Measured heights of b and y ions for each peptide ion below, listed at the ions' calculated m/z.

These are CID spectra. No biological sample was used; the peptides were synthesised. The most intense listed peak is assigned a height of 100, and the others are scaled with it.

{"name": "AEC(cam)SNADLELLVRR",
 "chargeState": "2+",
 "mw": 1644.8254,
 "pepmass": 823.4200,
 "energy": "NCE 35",
 "x": [723.380, 898.583, 449.795, 656.457, 748.257, 1471.721, 643.365, 633.230, 507.309, 543.373, 361.118, 599.849, 787.901, 1013.610, 562.193, 430.288, 785.499, 990.383, 448.150, 736.364, 861.341, 1084.647, 1103.467, 1198.690, 1315.620, 1216.551],
 "y": [100, 89, 39, 22, 21, 21, 10, 8, 7, 7, 6, 6, 5, 5, 4, 3, 3, 3, 2, 2, 2, 2, 2, 2, 2, 1],
 "label": ["y12^2", "y7", "y7^2", "y5", "b7", "b13", "y11^2", "b6", "y8^2", "y4", "b3", "y10^2", "y13^2", "y8", "b5", "y3", "y6", "b9", "b4", "b13^2", "b8", "y9", "b10", "y10", "b12", "b11"]}

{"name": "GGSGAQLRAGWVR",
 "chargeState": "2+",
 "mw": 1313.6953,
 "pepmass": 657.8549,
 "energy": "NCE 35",
 "x": [727.385, 588.325, 1140.591, 1041.522, 517.288, 1113.628, 571.283, 855.443, 557.317, 798.422, 460.267, 629.344, 528.807, 600.833, 274.187, 330.141, 429.259, 570.799, 493.288, 458.199, 364.196, 372.717, 521.265, 744.426, 857.510, 259.104, 202.082, 399.714, 428.225, 985.569],
 "y": [100, 86, 81, 42, 41, 31, 22, 19, 15, 15, 13, 12, 10, 10, 9, 8, 7, 7, 6, 5, 4, 4, 4, 4, 4, 3, 2, 2, 2, 2],
 "label": ["b8", "y5", "b12", "b11", "y4", "y10", "b7", "b10", "y10^2", "b9", "y3", "y12^2", "y9^2", "y11^2", "y2", "b5", "y7^2", "b12^2", "y8^2", "b6", "b8^2", "y6^2", "b11^2", "y6", "y7", "b4", "b3", "b9^2", "b10^2", "y8"]}

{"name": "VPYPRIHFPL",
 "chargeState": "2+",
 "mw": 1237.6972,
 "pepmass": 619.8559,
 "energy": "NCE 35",
 "x": [1010.557, 570.322, 554.309, 229.155, 521.795, 505.782, 863.489, 879.520, 376.223, 1042.583, 432.248, 360.192, 197.128, 391.737, 440.264, 726.430, 513.282, 457.245, 1107.610, 1139.636, 782.467],
 "y": [100, 70, 59, 58, 44, 43, 35, 29, 20, 11, 8, 7, 4, 4, 4, 4, 3, 2, 2, 2, 1],
 "label": ["b8", "y9^2", "b9^2", "y2", "y8^2", "b8^2", "b7", "y7", "y3", "y8", "b7^2", "b3", "b2", "y6^2", "y7^2", "b6", "y4", "b4", "b9", "y9", "y6"]}

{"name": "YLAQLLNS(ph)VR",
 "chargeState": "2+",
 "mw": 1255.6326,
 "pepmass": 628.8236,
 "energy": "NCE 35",
 "x": [668.313, 980.492, 781.397, 555.229, 589.334, 277.155, 441.186, 490.750, 702.419, 476.250, 348.192, 274.187, 547.292, 816.461, 455.231, 909.455, 391.202, 1082.528, 1093.577, 983.460],
 "y": [100, 82, 79, 71, 64, 52, 45, 43, 43, 27, 23, 21, 16, 14, 10, 10, 9, 6, 2, 1],
 "label": ["y5", "y8", "y6", "y4", "b5", "b2", "y3", "y8^2", "b6", "b4", "b3", "y2", "y9^2", "b7", "y7^2", "y7", "y6^2", "b9", "y9", "b8"]}

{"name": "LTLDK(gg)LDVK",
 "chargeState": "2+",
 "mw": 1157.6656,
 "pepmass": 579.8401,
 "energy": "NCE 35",
 "x": [472.774, 944.541, 913.499, 831.457, 246.181, 523.298, 716.430, 1012.567, 474.292, 798.472, 361.208, 215.139, 685.388, 443.250, 1045.589, 358.719, 416.232],
 "y": [100, 85, 70, 62, 61, 52, 40, 26, 25, 25, 23, 20, 17, 16, 9, 2, 2],
 "label": ["y7^2", "y7", "b7", "y6", "y2", "y8^2", "y5", "b8", "y4", "b6", "y3", "b2", "b5", "b4", "y8", "y5^2", "y6^2"]}

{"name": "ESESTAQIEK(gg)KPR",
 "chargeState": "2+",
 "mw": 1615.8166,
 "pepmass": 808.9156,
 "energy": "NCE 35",
 "x": [771.447, 642.405, 884.531, 1012.590, 636.357, 744.394, 1083.627, 700.878, 400.267, 272.172, 592.841, 1345.659, 1184.675, 1217.564, 542.317, 975.427, 846.384, 506.799, 605.241, 733.300, 1271.707, 442.769, 433.157, 534.204, 346.124, 1442.712],
 "y": [100, 87, 71, 51, 42, 40, 36, 35, 34, 29, 22, 20, 15, 13, 12, 9, 7, 6, 6, 6, 5, 3, 2, 2, 1, 1],
 "label": ["y5", "y4", "y6", "y7", "y10^2", "y12^2", "y8", "y11^2", "y3", "y2", "y9^2", "b11", "y9", "b10", "y8^2", "b9", "b8", "y7^2", "b6", "b7", "y10", "y6^2", "b4", "b5", "b3", "b12"]}

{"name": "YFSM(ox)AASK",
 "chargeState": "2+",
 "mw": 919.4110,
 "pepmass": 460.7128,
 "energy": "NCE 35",
 "x": [610.286, 311.139, 757.355, 234.145, 376.219, 523.254, 687.281, 305.182, 379.181, 398.171, 774.313],
 "y": [100, 36, 11, 3, 3, 3, 3, 2, 2, 2, 1],
 "label": ["y6", "b2", "y7", "y2", "y4", "y5", "b6", "y3", "y7^2", "b3", "b7"]}

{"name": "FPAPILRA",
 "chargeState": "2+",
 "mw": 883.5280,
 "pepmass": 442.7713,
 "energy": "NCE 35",
 "x": [569.377, 369.237, 640.414, 245.128, 316.166, 285.192, 320.711, 413.218, 472.324, 737.467, 246.156, 359.240, 398.247, 639.386],
 "y": [100, 84, 59, 37, 37, 25, 22, 15, 8, 8, 7, 5, 4, 3],
 "label": ["y5", "y7^2", "y6", "b2", "b3", "y5^2", "y6^2", "b4", "y4", "y7", "y2", "y3", "b7^2", "b6"]}

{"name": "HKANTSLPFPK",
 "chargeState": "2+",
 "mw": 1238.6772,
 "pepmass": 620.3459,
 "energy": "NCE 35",
 "x": [974.531, 552.289, 996.526, 488.287, 752.405, 244.166, 903.493, 266.161, 1102.625, 451.241, 789.451, 688.403, 337.198, 391.234, 498.767, 547.293, 849.458, 425.233, 601.371, 639.321, 487.769],
 "y": [100, 73, 38, 25, 22, 21, 20, 16, 8, 5, 5, 4, 3, 3, 3, 3, 3, 2, 2, 2, 1],
 "label": ["y9", "b5", "b9", "y4", "b7", "y2", "y8", "b2", "y10", "b4", "y7", "y6", "b3", "y3", "b9^2", "b10^2", "b8", "b8^2", "y5", "b6", "y9^2"]}

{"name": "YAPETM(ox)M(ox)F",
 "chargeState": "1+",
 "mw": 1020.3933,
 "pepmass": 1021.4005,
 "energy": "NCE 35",
 "x": [787.300, 561.205, 856.322, 709.286, 460.157],
 "y": [100, 5, 4, 3, 2],
 "label": ["y6", "y4", "b7", "b6", "y3"]}

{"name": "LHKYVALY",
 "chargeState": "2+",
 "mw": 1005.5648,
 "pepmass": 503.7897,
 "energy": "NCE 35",
 "x": [413.253, 447.248, 756.429, 251.150, 825.498, 712.414, 641.377, 182.081, 295.165, 356.711, 542.309, 366.202, 379.245, 628.334, 893.488, 321.192],
 "y": [100, 49, 39, 27, 23, 20, 19, 15, 11, 7, 3, 2, 2, 2, 2, 1],
 "label": ["b7^2", "y7^2", "y6", "b2", "b7", "b6", "b5", "y1", "y2", "b6^2", "b4", "y3", "b3", "y5", "y7", "b5^2"]}

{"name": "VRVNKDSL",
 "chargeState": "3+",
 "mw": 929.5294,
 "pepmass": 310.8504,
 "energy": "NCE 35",
 "x": [400.225, 416.238, 338.187, 256.177, 132.102, 462.256, 128.592, 235.148, 288.653, 299.195, 356.709, 355.245, 469.288, 219.134, 334.161, 576.299],
 "y": [100, 95, 38, 23, 13, 13, 10, 8, 8, 8, 8, 5, 5, 3, 3, 3],
 "label": ["b7^2", "y7^2", "y6^2", "b2", "y1", "y4", "b2^2", "b4^2", "y5^2", "b5^2", "b6^2", "b3", "b4", "y2", "y3", "y5"]}